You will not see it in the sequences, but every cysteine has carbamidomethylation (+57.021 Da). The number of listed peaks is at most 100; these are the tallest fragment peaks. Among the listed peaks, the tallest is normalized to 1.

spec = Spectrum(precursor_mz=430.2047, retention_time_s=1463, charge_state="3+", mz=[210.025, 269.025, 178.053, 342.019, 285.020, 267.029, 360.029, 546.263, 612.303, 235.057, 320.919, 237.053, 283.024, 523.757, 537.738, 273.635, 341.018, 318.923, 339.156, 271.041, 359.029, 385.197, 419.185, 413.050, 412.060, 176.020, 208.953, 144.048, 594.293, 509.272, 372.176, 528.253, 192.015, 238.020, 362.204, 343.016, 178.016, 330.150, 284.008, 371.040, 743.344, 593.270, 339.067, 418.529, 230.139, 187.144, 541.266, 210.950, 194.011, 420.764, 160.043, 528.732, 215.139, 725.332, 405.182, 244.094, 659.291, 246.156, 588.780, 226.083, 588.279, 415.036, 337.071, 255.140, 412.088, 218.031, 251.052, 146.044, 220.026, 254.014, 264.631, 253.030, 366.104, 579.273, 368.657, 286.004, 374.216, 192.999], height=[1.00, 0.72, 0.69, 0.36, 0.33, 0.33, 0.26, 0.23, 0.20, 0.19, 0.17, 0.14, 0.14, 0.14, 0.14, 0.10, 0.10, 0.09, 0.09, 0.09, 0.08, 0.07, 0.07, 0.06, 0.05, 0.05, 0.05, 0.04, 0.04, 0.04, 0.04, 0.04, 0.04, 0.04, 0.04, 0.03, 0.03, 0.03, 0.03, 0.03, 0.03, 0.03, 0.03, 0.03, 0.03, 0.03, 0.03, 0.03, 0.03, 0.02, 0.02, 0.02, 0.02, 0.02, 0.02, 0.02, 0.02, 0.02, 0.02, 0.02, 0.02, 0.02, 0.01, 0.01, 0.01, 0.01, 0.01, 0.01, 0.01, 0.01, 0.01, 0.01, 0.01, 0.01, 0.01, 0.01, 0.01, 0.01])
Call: TIYYAMN[+0.9840]GQAR
Confidence: fair
Other possibilities: none
Measured neutral mass: 1287.592 Da
Fragment annotation: y5 at 546.263, b5 at 612.303, y9++ at 537.738, y5++ at 273.635, y6++ at 339.156, b5-H2O at 594.293, b6 at 743.344, a2 at 187.144, b4 at 541.266, b2 at 215.139, b6-H2O at 725.332, y2 at 246.156, y3 at 374.216

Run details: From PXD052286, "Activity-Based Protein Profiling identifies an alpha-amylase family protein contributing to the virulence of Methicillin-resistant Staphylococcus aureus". The origin of the sample is Staphylococcus aureus. Experimental condition: strain: USA300 JE2; material: cells; medium: tryptic soy agar with 100 mM MgCl2; time: 24 h growth; extract: streptavidin enrichment of probe-labelled proteins. The protein sample was treated with trypsin for digestion. Fragment spectra were generated by CID and measured on LTQ Orbitrap.